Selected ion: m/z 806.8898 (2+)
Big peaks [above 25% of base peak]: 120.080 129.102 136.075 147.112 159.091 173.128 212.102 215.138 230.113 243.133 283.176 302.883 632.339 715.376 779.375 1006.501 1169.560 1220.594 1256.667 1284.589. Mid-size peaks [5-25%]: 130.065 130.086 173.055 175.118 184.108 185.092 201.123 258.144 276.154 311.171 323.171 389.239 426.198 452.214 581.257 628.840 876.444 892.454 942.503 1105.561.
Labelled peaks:
y_1 147.11
y_2 276.15
y_3 389.24
y_5 632.34
y_6 779.38
y_7 892.45
y_8 1006.50
y_9 1169.56
y_10 1284.59
b_3 230.11
y_1-H2O 129.10
y_1-NH3 130.09
y_2-H2O 258.14
y_6-CH4SO 715.38
y_8-CH4SO 942.50
y_9-CH4SO 1105.56
y_10-CH4SO 1220.59
b_3-H2O 212.10
b_4-H2O 311.17
b_5-H2O 426.20
int. TV-CO 173.13
int. TV 201.12
int. LE-CO 215.14
int. LE 243.13
immonium Y 136.08
immonium W 159.09
Assignment: AGTVDYNIM[Oxidation]GWLEK
P(correct): 99%
Alternatives: none close
Modifications: oxidation on M9; Share of listed intensity explained: 69%; Cleavages seen: 10 of 13; Species: Mus musculus; Precursor neutral mass: 1611.765 Da; Cleavage: one end was not made by the enzyme; Residues whose order the peaks leave open: A1-T3, G10-W11

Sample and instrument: The sample was obtained from Mus musculus. Sample conditions: genotype: wild type; treatment: anti-MCCA antibody pull-down. Digest: trypsin. Which instrument and fragmentation? Q Exactive and HCD.